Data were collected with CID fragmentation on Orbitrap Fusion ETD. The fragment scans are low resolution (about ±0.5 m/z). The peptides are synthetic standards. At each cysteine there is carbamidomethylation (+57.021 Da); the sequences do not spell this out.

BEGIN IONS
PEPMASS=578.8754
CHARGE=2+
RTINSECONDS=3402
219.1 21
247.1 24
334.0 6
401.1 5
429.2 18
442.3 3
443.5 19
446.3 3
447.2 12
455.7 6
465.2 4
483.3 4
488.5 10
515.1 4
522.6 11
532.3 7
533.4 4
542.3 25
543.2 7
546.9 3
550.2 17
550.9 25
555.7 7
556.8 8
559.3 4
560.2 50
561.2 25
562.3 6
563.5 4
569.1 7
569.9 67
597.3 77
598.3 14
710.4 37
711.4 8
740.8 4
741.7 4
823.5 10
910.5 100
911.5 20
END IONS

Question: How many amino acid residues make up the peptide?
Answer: Number of residues: 10.

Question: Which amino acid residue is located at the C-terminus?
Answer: Arginine (R).

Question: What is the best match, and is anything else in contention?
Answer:
  FVSILPVILR [99%]

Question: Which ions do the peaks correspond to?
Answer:
401.1 → y3+
597.3 → y5+
710.4 → y6+
823.5 → y7+
910.5 → y8+
455.7 → y8++
247.1 → b2+
334.0 → b3+
447.2 → b4+
560.2 → b5+
483.3 → y4-NH3+
429.2 → b4-H2O+
542.3 → b5-H2O+
219.1 → a2+
532.3 → a5+
569.9 → prec-H2O++
543.2 → b5-H2O+ isotope
561.2 → b5+ isotope
598.3 → y5+ isotope
711.4 → y6+ isotope
911.5 → y8+ isotope

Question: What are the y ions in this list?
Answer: y3, y5, y6, y7 and y8.